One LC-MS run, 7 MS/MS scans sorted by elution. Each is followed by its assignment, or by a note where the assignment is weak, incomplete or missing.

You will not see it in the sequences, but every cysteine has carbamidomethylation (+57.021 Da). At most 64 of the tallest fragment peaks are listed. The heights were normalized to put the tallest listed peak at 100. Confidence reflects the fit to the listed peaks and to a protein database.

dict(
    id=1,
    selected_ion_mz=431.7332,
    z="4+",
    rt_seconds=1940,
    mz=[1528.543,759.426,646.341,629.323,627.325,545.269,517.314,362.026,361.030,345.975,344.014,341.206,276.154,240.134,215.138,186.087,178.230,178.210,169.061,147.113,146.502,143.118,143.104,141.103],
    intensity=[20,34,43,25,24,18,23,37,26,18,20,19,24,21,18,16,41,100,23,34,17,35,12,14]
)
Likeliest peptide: GQEHVK[GG]TALENQKK
Conf.: fairly confident
Modifications: a diglycine remnant of ubiquitin on K6
Formula: C72H122N24O25
Calculated mass: 1722.9013 Da
Protein: Syntaxin-4 (STX4, Q12846)
Residues: 255-268
Protein's organism: Homo sapiens
Fragment matches: 147.113: y_1, 169.061: b_2-17, 186.087: b_2, 517.314: y_4, 629.323: y_5-17, 646.341: y_5, 759.426: y_6

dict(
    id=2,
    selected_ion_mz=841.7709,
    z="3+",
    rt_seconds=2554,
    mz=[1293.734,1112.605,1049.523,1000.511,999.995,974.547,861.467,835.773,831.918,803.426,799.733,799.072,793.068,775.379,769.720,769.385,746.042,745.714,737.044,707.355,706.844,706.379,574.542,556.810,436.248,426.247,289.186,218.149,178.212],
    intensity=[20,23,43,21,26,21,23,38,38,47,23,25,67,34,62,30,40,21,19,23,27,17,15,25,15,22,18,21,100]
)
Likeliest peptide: DRVEQIK[GG]EYHHLHQAVHAAK
Conf.: fairly confident
Modifications: a diglycine remnant of ubiquitin on K7
Formula: C110H171N37O32
Calculated mass: 2522.2891 Da
Protein: E3 ubiquitin-protein ligase RNF213 (RNF213, Q63HN8)
Residues: 1338-1357
Protein's organism: Homo sapiens
Fragment matches: 218.149: y_2, 289.186: y_3, 426.247: y_4, 706.379: y_12^2, 706.844: b_10^2, 775.379: b_11^2, 803.426: y_19^3, 831.918: b_12^2, 835.773: p-18^3, 861.467: y_8, 974.547: y_9, 999.995: b_15^2, 1049.523: b_16^2

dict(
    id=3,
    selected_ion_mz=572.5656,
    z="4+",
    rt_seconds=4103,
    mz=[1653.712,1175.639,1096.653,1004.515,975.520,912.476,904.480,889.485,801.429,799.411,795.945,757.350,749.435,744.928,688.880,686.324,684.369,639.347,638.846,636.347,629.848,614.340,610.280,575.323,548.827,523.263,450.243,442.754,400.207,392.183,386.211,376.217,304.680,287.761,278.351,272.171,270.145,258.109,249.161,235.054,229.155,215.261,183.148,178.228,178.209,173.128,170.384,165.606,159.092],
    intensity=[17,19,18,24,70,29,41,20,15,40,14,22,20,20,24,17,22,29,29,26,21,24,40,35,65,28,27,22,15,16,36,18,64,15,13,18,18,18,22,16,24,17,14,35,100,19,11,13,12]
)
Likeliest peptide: HKDAAIYLVTSLASK[GG]AQTQK
Conf.: confident
Modifications: a diglycine remnant of ubiquitin on K15
Formula: C100H167N29O32
Calculated mass: 2286.2332 Da
Protein: Exportin-2 (CSE1L, P55060)
Residues: 426-445
Protein's organism: Homo sapiens
Fragment matches: 258.109: internal DAA, 376.217: y_3, 400.207: b_7^2, 523.263: b_5, 575.323: y_5, 629.848: y_11-18^2, 636.347: b_6, 638.846: y_11^2, 639.347: y_11^2+i, 744.928: y_13^2, 799.411: b_7, 904.480: y_7, 975.520: y_8, 1175.639: y_10

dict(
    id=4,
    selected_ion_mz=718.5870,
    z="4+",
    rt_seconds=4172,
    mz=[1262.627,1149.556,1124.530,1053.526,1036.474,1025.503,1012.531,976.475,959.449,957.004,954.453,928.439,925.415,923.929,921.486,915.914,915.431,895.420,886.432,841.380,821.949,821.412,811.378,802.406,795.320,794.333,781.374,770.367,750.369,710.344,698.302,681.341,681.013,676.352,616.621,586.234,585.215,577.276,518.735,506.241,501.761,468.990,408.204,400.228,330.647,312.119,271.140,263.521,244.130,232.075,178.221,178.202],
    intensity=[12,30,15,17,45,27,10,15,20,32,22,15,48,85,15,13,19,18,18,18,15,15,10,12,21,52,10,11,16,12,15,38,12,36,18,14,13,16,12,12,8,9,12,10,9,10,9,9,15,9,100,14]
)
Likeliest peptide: LGHELMLCAPDDQELLK[GG]GCACAQK
Conf.: fairly confident
Modifications: a diglycine remnant of ubiquitin on K17
Formula: C118H195N35O40S4
Calculated mass: 2870.3183 Da
Protein: HAUS augmin-like complex subunit 7 (HAUS7, Q99871)
Residues: 102-125
Protein's organism: Homo sapiens
Fragment matches: 506.241: y_4, 518.735: y_8^2, 577.276: y_5, 585.215: internal PDDQE, 681.341: b_6, 698.302: internal PDDQEL, 794.333: y_7, 923.929: y_15^2, 954.453: b_8, 959.449: y_16^2, 1025.503: b_9, 1036.474: y_8, 1149.556: y_9, 1262.627: y_10

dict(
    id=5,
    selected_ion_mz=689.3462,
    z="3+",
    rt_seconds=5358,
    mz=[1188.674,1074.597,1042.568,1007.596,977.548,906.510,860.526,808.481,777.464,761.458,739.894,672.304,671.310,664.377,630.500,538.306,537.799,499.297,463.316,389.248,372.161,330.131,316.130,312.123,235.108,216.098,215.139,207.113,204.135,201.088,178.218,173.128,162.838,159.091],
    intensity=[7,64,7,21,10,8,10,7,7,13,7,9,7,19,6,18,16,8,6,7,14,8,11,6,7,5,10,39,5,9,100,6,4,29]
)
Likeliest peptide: SFWEEAELPAELFQK[GG]K
Conf.: fairly confident
Modifications: a diglycine remnant of ubiquitin on K15
Formula: C96H140N22O29
Calculated mass: 2065.0157 Da
Protein: DNA replication ATP-dependent helicase/nuclease DNA2 (DNA2, P51530)
Residues: 14-29
Protein's organism: Homo sapiens
Fragment matches: 159.091: immonium W, 201.088: internal EA, 207.113: a_2, 235.108: b_2, 316.130: internal WE, 330.131: internal EEA, 389.248: y_2, 499.297: y_3-18, 537.799: y_8^2, 664.377: y_4, 777.464: y_5, 906.510: y_6, 977.548: y_7, 1074.597: y_8

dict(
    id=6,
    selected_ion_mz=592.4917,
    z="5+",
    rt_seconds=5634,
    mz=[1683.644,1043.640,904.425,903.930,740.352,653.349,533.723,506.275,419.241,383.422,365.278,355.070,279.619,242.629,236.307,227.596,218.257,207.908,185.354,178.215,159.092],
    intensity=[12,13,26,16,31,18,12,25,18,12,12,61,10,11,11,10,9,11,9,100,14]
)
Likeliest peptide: HK[GG]DAWRQPEDTWAALEGLSFSPFR
Conf.: tentative
Fragment matches: 159.092: immonium W, 419.241: y_3, 506.275: y_4, 653.349: y_5, 740.352: b_18^3, 903.930: b_14^2, 904.425: y_16-18^2

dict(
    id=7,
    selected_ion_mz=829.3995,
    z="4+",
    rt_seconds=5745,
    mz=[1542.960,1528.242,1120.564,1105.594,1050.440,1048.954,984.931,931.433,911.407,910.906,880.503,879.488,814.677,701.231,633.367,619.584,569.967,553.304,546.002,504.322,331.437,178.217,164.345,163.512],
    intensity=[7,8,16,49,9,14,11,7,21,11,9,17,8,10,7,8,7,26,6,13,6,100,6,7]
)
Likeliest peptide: HSVK[GG]SQEPLPDDDEEFELPEFVEPFLK
Conf.: fairly confident
Modifications: a diglycine remnant of ubiquitin on K4
Formula: C150H220N34O51
Calculated mass: 3313.5667 Da
Protein: Pre-mRNA-processing-splicing factor 8 (PRPF8, Q6P2Q9)
Residues: 363-389
Protein's organism: Homo sapiens
Fragment matches: 504.322: y_4, 553.304: y_9^2, 633.367: y_5, 701.231: internal PDDDEE, 879.488: y_7, 910.906: b_15^2, 911.407: b_15^2+i, 1048.954: b_17^2, 1105.594: y_9, 1120.564: b_9

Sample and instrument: This one is from Homo sapiens. Sample details: strain: HEK293T; material: cells; genotype: mysterin wild type overexpression; extract: K-ε-GG ubiquitin remnant peptide enrichment. The peptides come from proteins digested with trypsin. Spectra were recorded on Orbitrap Fusion Lumos using HCD fragmentation.